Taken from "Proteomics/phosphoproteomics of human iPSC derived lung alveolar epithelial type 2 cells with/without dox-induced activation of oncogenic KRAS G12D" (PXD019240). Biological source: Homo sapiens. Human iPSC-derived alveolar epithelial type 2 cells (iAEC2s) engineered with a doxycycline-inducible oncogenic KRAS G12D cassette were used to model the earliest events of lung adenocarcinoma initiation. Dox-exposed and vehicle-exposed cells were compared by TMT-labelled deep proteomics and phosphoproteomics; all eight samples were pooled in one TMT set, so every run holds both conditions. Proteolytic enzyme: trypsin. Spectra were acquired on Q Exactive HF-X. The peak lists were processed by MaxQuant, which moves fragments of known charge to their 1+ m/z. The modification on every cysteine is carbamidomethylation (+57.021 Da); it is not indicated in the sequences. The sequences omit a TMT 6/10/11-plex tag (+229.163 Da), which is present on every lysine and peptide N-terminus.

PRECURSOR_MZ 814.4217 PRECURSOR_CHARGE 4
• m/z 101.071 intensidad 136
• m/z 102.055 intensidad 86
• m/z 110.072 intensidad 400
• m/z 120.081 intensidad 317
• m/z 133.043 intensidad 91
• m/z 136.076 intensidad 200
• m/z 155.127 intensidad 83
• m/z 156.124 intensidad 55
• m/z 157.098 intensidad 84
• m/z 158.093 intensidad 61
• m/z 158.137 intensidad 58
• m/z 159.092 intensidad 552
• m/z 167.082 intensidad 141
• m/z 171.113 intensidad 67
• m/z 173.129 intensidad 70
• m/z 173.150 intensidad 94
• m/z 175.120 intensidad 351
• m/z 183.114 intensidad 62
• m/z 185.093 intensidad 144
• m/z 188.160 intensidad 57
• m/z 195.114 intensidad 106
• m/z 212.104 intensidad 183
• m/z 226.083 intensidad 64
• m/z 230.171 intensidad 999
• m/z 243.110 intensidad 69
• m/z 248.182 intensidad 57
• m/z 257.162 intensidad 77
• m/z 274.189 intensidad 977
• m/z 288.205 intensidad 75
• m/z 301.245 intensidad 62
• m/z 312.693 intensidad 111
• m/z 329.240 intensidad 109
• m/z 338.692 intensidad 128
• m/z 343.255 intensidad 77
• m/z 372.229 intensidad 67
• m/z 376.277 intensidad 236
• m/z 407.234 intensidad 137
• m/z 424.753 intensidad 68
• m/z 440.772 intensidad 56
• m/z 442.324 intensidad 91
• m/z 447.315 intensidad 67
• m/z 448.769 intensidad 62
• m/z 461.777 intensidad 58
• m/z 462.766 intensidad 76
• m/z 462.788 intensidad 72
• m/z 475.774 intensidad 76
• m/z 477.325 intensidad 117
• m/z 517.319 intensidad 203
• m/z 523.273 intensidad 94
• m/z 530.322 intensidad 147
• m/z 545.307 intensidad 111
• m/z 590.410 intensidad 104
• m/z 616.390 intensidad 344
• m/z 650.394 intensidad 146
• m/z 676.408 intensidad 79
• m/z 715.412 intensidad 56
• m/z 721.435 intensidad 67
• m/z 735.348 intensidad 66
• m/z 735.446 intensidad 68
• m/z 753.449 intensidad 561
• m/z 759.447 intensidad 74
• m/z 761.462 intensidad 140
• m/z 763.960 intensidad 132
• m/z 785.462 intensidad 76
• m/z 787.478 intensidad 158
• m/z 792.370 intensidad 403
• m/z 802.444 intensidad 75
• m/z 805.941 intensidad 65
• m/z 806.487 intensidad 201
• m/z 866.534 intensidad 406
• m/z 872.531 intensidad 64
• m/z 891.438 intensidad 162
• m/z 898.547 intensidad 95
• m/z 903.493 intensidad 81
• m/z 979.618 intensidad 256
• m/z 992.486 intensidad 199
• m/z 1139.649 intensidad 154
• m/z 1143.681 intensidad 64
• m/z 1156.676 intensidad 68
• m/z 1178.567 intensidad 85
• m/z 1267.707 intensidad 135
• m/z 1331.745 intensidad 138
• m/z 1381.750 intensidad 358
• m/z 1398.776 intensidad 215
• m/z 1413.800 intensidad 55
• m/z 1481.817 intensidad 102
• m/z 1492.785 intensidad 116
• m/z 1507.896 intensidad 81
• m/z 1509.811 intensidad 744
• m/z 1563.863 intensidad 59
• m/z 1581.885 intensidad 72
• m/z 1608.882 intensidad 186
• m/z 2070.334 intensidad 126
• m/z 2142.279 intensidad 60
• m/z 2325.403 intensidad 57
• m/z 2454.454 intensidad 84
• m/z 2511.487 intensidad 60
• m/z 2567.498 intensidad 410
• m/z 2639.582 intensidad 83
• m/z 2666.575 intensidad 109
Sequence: SSLVHLLCQNQVLGNPSWTVGCSVDVR
P(correct): 0.99
Other candidates: none
Elemental formula: C137[13C]4H229N40[15N]O43S2; Error: +1.2 ppm; Matched intensity: 57%; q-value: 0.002; Protein: Rab-like protein 3 (RABL3, Q5HYI8); Residues: 20-46; Neutral mass: 3253.658 Da; Order not shown by the fragments: S1-L3, L13-S17, C22-V24
Annotation:
101.071  Imm-Q
110.072  Imm-H
133.043  Imm-C(cam)
157.098  VG internal
158.093  y1-NH3
159.092  Imm-W
167.082  PS-H2O internal
171.113  LG internal
175.120  y1
185.093  PS internal
195.114  y3++
212.104  NP internal
230.171  whole tag
243.110  QN internal
257.162  y2-NH3
274.189  y2
517.319  b3
616.390  b4
735.348  y6
753.449  b5
792.370  y7
866.534  b6
891.438  y8
979.618  b7
992.486  y9
1139.649  b8
1178.567  y10
1267.707  b9
1381.750  b10
1481.817  a11
1492.785  b11-NH3
1509.811  b11
1608.882  b12